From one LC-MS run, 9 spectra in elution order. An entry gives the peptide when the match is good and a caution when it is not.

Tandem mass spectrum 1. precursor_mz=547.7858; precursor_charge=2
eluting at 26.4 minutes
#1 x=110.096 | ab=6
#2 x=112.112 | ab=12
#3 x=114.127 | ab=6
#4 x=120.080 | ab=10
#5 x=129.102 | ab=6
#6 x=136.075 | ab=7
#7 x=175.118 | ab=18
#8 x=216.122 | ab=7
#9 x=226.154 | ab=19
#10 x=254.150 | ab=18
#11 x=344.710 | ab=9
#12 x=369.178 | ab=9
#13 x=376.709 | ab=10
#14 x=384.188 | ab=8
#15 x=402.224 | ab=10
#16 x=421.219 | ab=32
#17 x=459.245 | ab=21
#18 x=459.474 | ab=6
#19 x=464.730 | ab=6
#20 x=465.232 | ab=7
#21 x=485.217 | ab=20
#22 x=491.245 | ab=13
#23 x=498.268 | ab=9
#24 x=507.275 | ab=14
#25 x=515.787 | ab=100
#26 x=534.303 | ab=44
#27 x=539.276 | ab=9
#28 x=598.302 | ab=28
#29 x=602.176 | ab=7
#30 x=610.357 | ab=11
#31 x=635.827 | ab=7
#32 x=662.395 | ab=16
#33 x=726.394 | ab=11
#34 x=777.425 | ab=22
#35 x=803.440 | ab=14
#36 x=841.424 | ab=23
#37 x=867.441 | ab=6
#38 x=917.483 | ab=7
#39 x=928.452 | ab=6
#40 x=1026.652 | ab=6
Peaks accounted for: 175.118 (y1+) | 485.217 (y3+) | 598.302 (y4+) | 726.394 (y5+) | 841.424 (y6+) | 421.219 (y6++) | 254.150 (b2+) | 369.178 (b3+) | 610.357 (b5+) | 534.303 (y4-CH4SO+) | 662.395 (y5-CH4SO+) | 777.425 (y6-CH4SO+) | 112.112 (a1+) | 226.154 (a2+) | 515.787 (precursor-CH4SO++) | 539.276 (precursor-NH3++) | 136.075 (imm Y)
Peptide call: [+26.0157]-LNDKIYM[+15.9949]R (0.60)

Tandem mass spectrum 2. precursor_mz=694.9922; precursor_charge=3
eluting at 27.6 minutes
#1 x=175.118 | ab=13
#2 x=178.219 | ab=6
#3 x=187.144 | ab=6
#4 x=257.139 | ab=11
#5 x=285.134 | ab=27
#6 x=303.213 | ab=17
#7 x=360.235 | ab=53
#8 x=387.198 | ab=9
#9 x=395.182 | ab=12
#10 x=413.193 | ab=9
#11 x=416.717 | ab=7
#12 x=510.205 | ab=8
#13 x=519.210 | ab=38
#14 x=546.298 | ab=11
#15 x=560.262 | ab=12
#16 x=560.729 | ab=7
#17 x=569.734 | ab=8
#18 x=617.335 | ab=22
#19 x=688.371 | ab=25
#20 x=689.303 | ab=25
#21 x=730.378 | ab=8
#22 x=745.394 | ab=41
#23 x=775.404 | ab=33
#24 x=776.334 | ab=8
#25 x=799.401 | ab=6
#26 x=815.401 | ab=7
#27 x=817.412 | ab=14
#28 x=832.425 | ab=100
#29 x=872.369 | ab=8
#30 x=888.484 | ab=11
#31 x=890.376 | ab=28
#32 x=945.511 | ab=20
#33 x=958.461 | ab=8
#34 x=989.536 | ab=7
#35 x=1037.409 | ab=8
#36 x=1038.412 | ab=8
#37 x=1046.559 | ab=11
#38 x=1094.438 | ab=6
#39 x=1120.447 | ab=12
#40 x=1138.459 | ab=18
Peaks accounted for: 175.118 (y1+) | 360.235 (y2+) | 546.298 (y4+) | 617.335 (y5+) | 688.371 (y6+) | 745.394 (y7+) | 832.425 (y8+) | 416.717 (y8++) | 945.511 (y9+) | 1046.559 (y10+) | 285.134 (b2+) | 413.193 (b3+) | 560.262 (b4+) | 689.303 (b5+) | 776.334 (b6+) | 890.376 (b7+) | 1037.409 (b8+) | 519.210 (b8++) | 1138.459 (b9+) | 569.734 (b9++) | 815.401 (y8-NH3+) | 395.182 (b3-H2O+) | 872.369 (b7-H2O+) | 510.205 (b8-H2O++) | 1120.447 (b9-H2O+) | 560.729 (b9-H2O++) | 257.139 (a2+) | 1038.412 (b8+ isotope)
Peptide call: HFQFESNM[+15.9949]TLSGAAADK[+57.0215]R (0.70)

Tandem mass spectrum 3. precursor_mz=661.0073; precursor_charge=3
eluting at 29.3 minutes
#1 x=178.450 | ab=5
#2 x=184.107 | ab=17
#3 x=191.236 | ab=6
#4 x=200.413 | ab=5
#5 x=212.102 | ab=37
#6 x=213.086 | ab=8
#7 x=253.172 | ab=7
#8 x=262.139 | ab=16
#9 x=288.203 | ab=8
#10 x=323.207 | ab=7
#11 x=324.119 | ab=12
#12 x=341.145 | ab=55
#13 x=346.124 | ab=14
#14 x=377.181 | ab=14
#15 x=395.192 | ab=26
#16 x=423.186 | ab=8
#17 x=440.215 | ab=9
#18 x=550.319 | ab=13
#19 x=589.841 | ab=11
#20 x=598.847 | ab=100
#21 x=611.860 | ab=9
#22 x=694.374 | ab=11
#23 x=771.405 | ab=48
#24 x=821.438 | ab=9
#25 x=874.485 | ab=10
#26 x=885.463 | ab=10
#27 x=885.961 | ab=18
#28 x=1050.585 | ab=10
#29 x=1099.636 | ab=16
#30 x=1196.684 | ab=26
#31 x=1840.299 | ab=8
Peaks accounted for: 262.139 (y2+) | 874.485 (y7+) | 1099.636 (y9+) | 550.319 (y9++) | 1196.684 (y10+) | 598.847 (y10++) | 771.405 (y13++) | 885.463 (y15++) | 212.102 (b2+) | 341.145 (b3+) | 440.215 (b4+) | 589.841 (y10-H2O++) | 324.119 (b3-NH3+) | 423.186 (b4-NH3+) | 184.107 (a2+) | 213.086 (int(DP)) | 323.207 (int(PPK)) | 346.124 (int(TED)) | 694.374 (int(PPKIEE)) | 885.961 (y15++ isotope)
Peptide call: [+26.0157]-ANEVTEDPPKIEELKDK (0.40)

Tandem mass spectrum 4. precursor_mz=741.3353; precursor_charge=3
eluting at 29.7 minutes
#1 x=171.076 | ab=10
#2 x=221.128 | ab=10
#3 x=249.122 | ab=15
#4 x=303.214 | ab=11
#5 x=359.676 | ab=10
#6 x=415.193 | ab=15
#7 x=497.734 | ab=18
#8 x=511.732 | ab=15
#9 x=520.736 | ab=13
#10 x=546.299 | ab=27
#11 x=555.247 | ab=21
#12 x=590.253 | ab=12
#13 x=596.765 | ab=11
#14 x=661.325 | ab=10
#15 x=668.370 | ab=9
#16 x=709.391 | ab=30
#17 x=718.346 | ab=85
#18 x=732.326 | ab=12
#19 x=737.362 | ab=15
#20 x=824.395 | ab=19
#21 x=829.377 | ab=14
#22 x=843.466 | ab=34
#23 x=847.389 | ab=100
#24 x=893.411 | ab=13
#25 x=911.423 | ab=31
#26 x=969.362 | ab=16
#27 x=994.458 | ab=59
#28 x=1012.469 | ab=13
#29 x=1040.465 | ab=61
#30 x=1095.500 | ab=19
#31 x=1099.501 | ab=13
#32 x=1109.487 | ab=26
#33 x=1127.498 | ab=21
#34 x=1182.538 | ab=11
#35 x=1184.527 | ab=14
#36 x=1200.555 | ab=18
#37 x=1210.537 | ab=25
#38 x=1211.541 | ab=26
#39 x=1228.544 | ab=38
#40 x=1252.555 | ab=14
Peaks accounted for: 303.214 (y2+) | 546.299 (y4+) | 661.325 (y5+) | 718.346 (y6+) | 359.676 (y6++) | 847.389 (y7+) | 994.458 (y8+) | 497.734 (y8++) | 1095.500 (y9+) | 1182.538 (y10+) | 737.362 (b5+) | 824.395 (b6+) | 911.423 (b7+) | 1040.465 (b8+) | 520.736 (b8++) | 1127.498 (b9+) | 1228.544 (b10+) | 829.377 (y7-H2O+) | 415.193 (y7-H2O++) | 893.411 (b7-H2O+) | 511.732 (b8-H2O++) | 1109.487 (b9-H2O+) | 555.247 (b9-H2O++) | 1210.537 (b10-H2O+) | 1012.469 (a8+) | 1099.501 (a9+) | 1200.555 (a10+) | 221.128 (int(TF-CO)) | 249.122 (int(TF)) | 1211.541 (b10-H2O+ isotope)
Peptide call: [+26.0157]-IDRYYSSESTFEGDNERK (0.85)
Modified residues: an acetaldehyde adduct on the N-terminus | Intensity explained: 83% | Bonds covered: 11 of 17 | Protein: 4Fe-4S ferredoxin, iron-sulfur binding domain protein (Fjoh_1635, A5FJF2) | Protein positions: 798-815 | Order not fixed by the main ion series: I1-Y5, N15-E16, R17-K18

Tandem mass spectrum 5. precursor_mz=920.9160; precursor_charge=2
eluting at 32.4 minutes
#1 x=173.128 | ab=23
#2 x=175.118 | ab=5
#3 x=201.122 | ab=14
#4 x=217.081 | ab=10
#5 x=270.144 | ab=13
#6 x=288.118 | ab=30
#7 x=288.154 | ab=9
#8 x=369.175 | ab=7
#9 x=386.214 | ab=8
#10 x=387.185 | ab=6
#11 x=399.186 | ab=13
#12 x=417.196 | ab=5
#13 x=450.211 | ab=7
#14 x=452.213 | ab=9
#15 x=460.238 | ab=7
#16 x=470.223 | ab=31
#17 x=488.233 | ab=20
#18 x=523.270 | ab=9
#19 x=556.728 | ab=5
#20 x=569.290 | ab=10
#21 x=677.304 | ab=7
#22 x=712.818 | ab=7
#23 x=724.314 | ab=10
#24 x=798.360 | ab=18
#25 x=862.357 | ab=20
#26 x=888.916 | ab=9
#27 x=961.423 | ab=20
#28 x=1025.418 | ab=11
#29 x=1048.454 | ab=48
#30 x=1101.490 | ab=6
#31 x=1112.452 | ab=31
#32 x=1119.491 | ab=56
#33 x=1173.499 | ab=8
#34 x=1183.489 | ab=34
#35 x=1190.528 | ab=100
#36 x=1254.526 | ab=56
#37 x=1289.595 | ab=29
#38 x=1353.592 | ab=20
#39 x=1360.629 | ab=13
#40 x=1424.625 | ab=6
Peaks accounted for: 175.118 (y1+) | 450.211 (y4+) | 862.357 (y7+) | 1025.418 (y8+) | 1112.452 (y9+) | 556.728 (y9++) | 1183.489 (y10+) | 1254.526 (y11+) | 1353.592 (y12+) | 677.304 (y12++) | 1424.625 (y13+) | 712.818 (y13++) | 201.122 (b2+) | 288.154 (b3+) | 417.196 (b4+) | 488.233 (b5+) | 386.214 (y4-CH4SO+) | 523.270 (y5-CH4SO+) | 798.360 (y7-CH4SO+) | 961.423 (y8-CH4SO+) | 1048.454 (y9-CH4SO+) | 1119.491 (y10-CH4SO+) | 1190.528 (y11-CH4SO+) | 1289.595 (y12-CH4SO+) | 1360.629 (y13-CH4SO+) | 270.144 (b3-H2O+) | 399.186 (b4-H2O+) | 470.223 (b5-H2O+) | 569.290 (b6-H2O+) | 173.128 (a2+) | 460.238 (a5+) | 888.916 (precursor-CH4SO++) | 217.081 (int(SE)) | 288.118 (int(SEA)) | 387.185 (int(SEAV))
Peptide call: SLSEAVAASYGW[+31.9898]HGAM[+15.9949]R (0.85)
Modified residues: dioxidation on W12 and oxidation on M16 | Formula: C78H117N23O27S | Intensity explained: 95% | Bonds covered: 11 of 16 | Protein: Multifunctional fusion protein (secDF, A5FHP4) | Protein positions: 577-593 | Order not fixed by the main ion series: S1-L2, G11-H13, G14-M16

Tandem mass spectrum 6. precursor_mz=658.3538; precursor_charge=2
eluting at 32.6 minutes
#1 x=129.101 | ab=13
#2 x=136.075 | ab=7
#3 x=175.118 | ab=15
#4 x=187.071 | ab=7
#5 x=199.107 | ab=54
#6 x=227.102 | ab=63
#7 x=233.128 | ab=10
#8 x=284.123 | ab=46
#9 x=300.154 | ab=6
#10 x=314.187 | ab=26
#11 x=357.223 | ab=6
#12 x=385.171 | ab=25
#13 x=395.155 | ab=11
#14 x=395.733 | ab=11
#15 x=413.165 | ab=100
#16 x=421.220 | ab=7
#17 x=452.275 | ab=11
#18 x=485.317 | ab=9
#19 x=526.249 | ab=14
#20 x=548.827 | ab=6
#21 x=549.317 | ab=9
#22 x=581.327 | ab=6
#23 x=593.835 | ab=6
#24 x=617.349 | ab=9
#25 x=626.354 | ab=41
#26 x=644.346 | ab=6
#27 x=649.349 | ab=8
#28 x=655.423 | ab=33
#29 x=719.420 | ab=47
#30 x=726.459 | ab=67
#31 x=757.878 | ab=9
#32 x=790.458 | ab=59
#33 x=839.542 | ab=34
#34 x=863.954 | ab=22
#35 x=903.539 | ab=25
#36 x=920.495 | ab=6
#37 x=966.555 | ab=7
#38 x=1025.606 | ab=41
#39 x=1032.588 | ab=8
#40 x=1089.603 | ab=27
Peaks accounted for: 175.118 (y1+) | 421.220 (y3+) | 549.317 (y4+) | 719.420 (y6+) | 790.458 (y7+) | 395.733 (y7++) | 903.539 (y8+) | 452.275 (y8++) | 1032.588 (y9+) | 1089.603 (y10+) | 227.102 (b2+) | 284.123 (b3+) | 413.165 (b4+) | 526.249 (b5+) | 357.223 (y3-CH4SO+) | 485.317 (y4-CH4SO+) | 655.423 (y6-CH4SO+) | 726.459 (y7-CH4SO+) | 839.542 (y8-CH4SO+) | 1025.606 (y10-CH4SO+) | 395.155 (b4-H2O+) | 199.107 (a2+) | 385.171 (a4+) | 626.354 (precursor-CH4SO++) | 649.349 (precursor-H2O++) | 187.071 (int(GE)) | 300.154 (int(GEI))
Peptide call: [+26.0157]-EAGEIAGLKVM[+15.9949]R (0.85)
Modified residues: an acetaldehyde adduct on the N-terminus and oxidation on M11 | Intensity explained: 86% | Bonds covered: 8 of 11 | Protein: Chaperone protein DnaK (dnaK, A5FGL1) | Protein positions: 154-165 | Order not fixed by the main ion series: E1-A2, G7-L8, V10-M11

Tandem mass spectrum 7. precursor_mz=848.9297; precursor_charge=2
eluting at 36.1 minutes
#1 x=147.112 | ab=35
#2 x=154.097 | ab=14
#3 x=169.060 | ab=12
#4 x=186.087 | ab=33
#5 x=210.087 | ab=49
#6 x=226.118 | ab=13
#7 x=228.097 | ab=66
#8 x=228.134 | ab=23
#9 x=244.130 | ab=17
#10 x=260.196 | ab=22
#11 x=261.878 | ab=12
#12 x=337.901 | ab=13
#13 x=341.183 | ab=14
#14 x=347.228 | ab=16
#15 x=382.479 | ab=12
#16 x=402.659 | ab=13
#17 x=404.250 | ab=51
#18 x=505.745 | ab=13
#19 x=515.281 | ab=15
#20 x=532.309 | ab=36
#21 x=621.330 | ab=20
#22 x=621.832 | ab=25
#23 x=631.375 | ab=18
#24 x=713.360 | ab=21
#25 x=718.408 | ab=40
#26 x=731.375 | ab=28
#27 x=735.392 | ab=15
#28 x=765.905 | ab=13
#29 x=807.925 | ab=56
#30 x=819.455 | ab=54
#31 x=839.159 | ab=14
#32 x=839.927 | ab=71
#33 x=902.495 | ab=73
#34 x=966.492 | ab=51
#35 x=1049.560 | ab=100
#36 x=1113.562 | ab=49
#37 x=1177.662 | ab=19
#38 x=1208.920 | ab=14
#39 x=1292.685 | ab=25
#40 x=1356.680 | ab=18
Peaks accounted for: 147.112 (y1+) | 260.196 (y2+) | 347.228 (y3+) | 404.250 (y4+) | 532.309 (y5+) | 631.375 (y6+) | 718.408 (y7+) | 819.455 (y8+) | 966.492 (y9+) | 1113.562 (y10+) | 621.330 (y11++) | 1356.680 (y12+) | 735.392 (y13++) | 228.097 (b2+) | 341.183 (b3+) | 731.375 (b6+) | 515.281 (y5-NH3+) | 902.495 (y9-CH4SO+) | 1049.560 (y10-CH4SO+) | 1177.662 (y11-CH4SO+) | 1292.685 (y12-CH4SO+) | 210.087 (b2-H2O+) | 713.360 (b6-H2O+) | 839.927 (precursor-H2O++) | 186.087 (int(QG)) | 228.134 (int(NL)) | 244.130 (int(DK)) | 621.832 (y11++ isotope)
Peptide call: [+42.0106]-ANLDKFM[+15.9949]TSVQGSIK (0.85)
Modified residues: acetylation on the N-terminus and oxidation on M7 | Formula: C73H121N19O25S | Intensity explained: 83% | Bonds covered: 13 of 14 | Protein: MotA/TolQ/ExbB proton channel (Fjoh_0493, A5FMP4) | Protein positions: 96-110 | Order not fixed by the main ion series: A1-N2

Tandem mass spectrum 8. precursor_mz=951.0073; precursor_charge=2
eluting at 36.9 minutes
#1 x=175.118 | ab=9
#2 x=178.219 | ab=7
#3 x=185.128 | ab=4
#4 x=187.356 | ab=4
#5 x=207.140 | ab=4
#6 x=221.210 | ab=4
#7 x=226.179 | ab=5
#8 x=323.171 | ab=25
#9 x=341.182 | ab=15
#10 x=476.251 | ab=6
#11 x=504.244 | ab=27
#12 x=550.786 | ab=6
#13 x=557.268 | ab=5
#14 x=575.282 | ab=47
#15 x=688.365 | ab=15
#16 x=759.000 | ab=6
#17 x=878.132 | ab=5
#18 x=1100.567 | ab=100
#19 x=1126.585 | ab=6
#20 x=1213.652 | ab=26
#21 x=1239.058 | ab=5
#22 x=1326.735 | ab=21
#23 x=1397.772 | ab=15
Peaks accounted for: 175.118 (y1+) | 1100.567 (y10+) | 550.786 (y10++) | 1213.652 (y11+) | 1326.735 (y12+) | 1397.772 (y13+) | 341.182 (b3+) | 504.244 (b4+) | 575.282 (b5+) | 688.365 (b6+) | 323.171 (b3-H2O+) | 557.268 (b5-H2O+) | 185.128 (a2+) | 476.251 (a4+)
Peptide call: [+26.0157]-VSQYALLPQGKVEATDR (0.40)

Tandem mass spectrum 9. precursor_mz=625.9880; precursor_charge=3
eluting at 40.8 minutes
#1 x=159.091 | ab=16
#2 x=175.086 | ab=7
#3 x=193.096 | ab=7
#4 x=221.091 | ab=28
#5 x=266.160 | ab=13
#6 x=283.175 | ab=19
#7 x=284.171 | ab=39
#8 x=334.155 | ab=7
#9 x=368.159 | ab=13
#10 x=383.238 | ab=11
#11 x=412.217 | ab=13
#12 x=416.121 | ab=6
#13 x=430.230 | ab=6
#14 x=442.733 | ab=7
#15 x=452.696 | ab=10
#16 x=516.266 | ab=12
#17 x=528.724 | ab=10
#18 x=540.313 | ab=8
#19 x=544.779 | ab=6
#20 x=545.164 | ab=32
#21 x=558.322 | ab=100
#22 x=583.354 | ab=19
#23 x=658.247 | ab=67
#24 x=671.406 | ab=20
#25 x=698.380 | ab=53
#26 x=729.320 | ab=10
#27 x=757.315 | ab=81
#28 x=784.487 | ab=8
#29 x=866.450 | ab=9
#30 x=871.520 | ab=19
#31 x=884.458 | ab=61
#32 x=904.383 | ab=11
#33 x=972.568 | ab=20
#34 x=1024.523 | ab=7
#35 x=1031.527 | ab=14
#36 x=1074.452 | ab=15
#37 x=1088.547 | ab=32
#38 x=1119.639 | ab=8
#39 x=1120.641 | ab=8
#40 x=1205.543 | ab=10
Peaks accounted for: 558.322 (y5+) | 671.406 (y6+) | 784.487 (y7+) | 871.520 (y8+) | 972.568 (y9+) | 1119.639 (y10+) | 416.121 (b4+) | 545.164 (b5+) | 658.247 (b6+) | 757.315 (b7+) | 904.383 (b8+) | 1205.543 (b11+) | 540.313 (y5-H2O+) | 1074.452 (b10-H2O+) | 729.320 (a7+) | 283.175 (int(PGK)) | 412.217 (int(PGKE)) | 1120.641 (y10+ isotope)
Peptide call: M[+15.9949]GND[-18.0106]EIVFTSLIPGKEK (0.75); else M[+15.9949]GNDE[-18.0106]IVFTSLIPGKEK (0.10)
Protein: DUF306 domain-containing protein (Fjoh_4623, A5FB06) | Protein positions: 55-71

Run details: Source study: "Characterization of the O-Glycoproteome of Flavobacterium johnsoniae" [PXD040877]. The sample was sourced from Flavobacterium johnsoniae UW101. Peptides were produced with trypsin as the protease. Spectra from Orbitrap Fusion Lumos.